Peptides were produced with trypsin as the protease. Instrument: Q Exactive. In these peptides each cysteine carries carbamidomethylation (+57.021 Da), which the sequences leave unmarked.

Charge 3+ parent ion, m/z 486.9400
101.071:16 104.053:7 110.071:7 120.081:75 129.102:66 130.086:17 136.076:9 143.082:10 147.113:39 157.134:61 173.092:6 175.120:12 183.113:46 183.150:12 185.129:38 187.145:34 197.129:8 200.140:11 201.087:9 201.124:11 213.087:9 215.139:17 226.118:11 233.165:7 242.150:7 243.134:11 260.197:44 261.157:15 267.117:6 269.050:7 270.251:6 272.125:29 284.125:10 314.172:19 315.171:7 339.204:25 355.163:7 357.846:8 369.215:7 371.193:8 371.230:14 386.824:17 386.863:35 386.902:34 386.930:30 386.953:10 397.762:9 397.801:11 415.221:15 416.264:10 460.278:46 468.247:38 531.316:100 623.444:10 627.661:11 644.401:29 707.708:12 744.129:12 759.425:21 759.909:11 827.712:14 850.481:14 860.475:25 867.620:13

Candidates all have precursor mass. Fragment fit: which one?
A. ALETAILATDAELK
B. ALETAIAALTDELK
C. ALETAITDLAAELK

C (ALETAITDLAAELK). The b and y ions that match come to 7 for A, 6 for B and 10 for C.

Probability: 0.99
Matched peaks:
m/z 531.316: y_5
m/z 129.102: y_1-H2O
m/z 157.134: a_2
m/z 460.278: y_4
m/z 260.197: y_2
m/z 147.113: y_1
m/z 185.129: b_2
m/z 468.247: b_5-H2O
m/z 272.125: internal-AAE
m/z 644.401: y_6
m/z 860.475: y_8
m/z 759.425: y_7
m/z 314.172: b_3
m/z 130.086: y_1-NH3
m/z 415.221: b_4
m/z 371.230: y_3-H2O
m/z 371.193: internal-DLAA